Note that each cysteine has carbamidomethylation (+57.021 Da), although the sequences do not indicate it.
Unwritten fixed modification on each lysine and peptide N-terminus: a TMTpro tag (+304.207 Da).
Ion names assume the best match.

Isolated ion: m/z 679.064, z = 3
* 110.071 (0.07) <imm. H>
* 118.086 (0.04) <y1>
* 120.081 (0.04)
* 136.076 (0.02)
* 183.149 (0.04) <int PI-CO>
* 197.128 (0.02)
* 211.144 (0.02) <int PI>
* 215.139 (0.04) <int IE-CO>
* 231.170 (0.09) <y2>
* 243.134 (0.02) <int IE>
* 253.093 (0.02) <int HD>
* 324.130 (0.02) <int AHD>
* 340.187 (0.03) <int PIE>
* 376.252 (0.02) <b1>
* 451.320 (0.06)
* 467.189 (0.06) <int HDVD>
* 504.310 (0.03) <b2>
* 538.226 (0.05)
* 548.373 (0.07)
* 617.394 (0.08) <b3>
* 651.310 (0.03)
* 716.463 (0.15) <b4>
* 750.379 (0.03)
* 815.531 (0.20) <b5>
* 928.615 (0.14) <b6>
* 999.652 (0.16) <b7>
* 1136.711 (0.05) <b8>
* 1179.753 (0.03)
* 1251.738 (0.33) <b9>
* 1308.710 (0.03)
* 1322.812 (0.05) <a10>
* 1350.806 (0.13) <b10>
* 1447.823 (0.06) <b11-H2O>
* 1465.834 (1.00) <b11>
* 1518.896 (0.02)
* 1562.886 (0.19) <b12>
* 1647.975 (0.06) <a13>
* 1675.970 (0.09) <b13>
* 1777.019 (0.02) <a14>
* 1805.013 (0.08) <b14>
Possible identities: {"AQLVVIAHDVDPIELV": "firm"}
Mods: only the fixed ones
Monoisotopic mass: 2034.1686 Da
Matched intensity: 89%
Measured neutral mass: 2034.170 Da
Peptide ends: one end was not made by the enzyme

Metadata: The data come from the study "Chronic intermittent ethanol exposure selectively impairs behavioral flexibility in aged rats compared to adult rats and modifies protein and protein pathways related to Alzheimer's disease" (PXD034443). The biological source of the sample is Rattus norvegicus. The sample: material: hippocampus; time: young adult (8 weeks old at start); tmt mix: ethanol gavage and water gavage rats; fraction: 22. Protease used: trypsin. Acquisition was done on Q Exactive HF.